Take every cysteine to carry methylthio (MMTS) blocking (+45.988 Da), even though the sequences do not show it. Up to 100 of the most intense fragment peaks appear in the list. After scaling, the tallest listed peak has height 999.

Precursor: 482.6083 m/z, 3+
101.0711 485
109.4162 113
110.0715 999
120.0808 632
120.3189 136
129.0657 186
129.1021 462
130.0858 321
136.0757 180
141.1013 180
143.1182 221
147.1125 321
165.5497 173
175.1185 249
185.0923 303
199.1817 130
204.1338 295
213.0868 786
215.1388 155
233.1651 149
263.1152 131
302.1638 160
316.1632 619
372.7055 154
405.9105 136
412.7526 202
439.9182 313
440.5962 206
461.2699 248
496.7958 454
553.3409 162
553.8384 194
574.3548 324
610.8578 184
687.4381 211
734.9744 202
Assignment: GAPDLPAHLLSGLGK 0.99
Calculated monoisotopic mass: 1444.8038 Da
Intensity explained: 62%
Cleavages seen: 10 of 14
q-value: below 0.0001
Source protein: Fatty acid synthase-like (LOC113472160, A0A3Q0JGL4)
Taxon: Diaphorina citri
Measured neutral mass: 1444.803 Da
Residues whose order the peaks leave open: G1-A2, P6-A7, S11-L13
Matched peaks: 147.1125 y1; 204.1338 y2; 461.2699 y5; 574.3548 y6; 687.4381 y7; 412.7526 y8^2; 496.7958 y10^2; 553.3409 y11^2; 610.8578 y12^2; 439.9182 y13^3; 129.0657 b2; 129.1021 y1-H2O; 130.0858 y1-NH3; 101.0711 a2; 185.0923 PD-CO internal; 213.0868 PD internal; 110.0715 immonium H; 553.8384 y11^2 iso1

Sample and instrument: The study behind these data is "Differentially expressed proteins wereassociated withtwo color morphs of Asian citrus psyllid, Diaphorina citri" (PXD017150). The origin of the sample is Diaphorina citri. The proteins underwent trypsin digestion. Source instrument: Q Exactive.